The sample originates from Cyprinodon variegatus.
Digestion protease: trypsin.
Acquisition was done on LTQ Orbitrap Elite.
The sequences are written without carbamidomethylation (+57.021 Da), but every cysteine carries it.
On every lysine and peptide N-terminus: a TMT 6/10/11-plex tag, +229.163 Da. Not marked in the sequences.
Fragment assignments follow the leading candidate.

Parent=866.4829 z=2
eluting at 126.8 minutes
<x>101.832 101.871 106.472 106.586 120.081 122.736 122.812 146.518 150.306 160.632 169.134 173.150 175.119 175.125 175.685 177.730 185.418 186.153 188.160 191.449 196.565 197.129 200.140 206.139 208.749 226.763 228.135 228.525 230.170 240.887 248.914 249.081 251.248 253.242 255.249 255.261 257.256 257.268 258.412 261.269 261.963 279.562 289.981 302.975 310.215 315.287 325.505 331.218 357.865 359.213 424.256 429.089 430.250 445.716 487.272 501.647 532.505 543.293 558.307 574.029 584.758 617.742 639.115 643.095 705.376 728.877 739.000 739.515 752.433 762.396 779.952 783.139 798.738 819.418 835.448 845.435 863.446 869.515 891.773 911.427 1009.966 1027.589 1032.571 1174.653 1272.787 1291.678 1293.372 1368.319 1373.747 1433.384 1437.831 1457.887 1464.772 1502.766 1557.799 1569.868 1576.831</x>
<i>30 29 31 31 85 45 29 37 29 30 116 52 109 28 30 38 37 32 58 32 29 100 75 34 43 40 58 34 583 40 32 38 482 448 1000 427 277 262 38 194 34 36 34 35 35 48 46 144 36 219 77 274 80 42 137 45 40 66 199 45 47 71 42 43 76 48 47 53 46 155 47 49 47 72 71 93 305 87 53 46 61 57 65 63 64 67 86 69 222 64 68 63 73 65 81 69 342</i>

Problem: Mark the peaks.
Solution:
immonium F: 120.081
y1: 175.119
intact tag: 230.170
int(PVI): 310.215
a1: 331.218
b1: 359.213
int(PVIN): 424.256
b2: 430.250
b3: 487.272
y5-NH3: 543.293
b4: 558.307
b5: 705.376
b6: 762.396
a7: 835.448
b7-H2O: 845.435
b7: 863.446
y8: 869.515
y10: 1027.589
y11: 1174.653
y14: 1373.747

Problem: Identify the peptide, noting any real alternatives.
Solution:
1. EAGAFGTPVINLGTR, 99%

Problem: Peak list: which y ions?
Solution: y1, y8, y10, y11 and y14.

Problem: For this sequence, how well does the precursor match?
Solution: The calculated m/z comes out at 866.4832, for an error of -0.3 ppm.

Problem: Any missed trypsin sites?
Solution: None.

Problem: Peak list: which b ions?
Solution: b1, b2, b3, b4, b5, b6 and b7.